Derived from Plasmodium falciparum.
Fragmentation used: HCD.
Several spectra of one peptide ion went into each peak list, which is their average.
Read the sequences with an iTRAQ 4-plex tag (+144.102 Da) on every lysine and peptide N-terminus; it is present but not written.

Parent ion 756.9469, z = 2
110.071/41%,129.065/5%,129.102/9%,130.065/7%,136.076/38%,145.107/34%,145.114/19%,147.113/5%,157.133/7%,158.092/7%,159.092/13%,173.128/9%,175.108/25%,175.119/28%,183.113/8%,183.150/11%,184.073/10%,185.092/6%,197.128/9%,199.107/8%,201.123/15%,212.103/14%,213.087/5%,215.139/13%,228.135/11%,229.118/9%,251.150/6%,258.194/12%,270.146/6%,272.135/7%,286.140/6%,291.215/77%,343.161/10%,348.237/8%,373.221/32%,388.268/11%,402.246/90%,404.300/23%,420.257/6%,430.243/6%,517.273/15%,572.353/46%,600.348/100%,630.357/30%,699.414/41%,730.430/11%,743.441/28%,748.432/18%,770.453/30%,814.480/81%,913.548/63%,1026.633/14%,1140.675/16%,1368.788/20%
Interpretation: LDNLVAILDINR (99%)
Modified residues: only the fixed ones
Chemical formula: C64[13C]3H117N18[15N]O20
Monoisotopic mass: 1511.8793 Da
Explained intensity: 63%
Assigned peaks:
- b4, 600.348
- y3, 402.246
- y7, 814.480
- y8, 913.548
- a4, 572.353
- b5, 699.414
- intact tag, 145.107
- b2, 373.221
- b6, 770.453
- y5, 630.357
- y1, 175.119
- y6, 743.441
- prec-NH3(2+), 748.432
- y10, 1140.675
- y4, 517.273
- int LD-CO, 201.123
- y9, 1026.633
- b1, 258.194
- int NL, 228.135
- int DNL, 343.161
- int LD, 229.118
- y2-NH3, 272.135
- y1-NH3, 158.092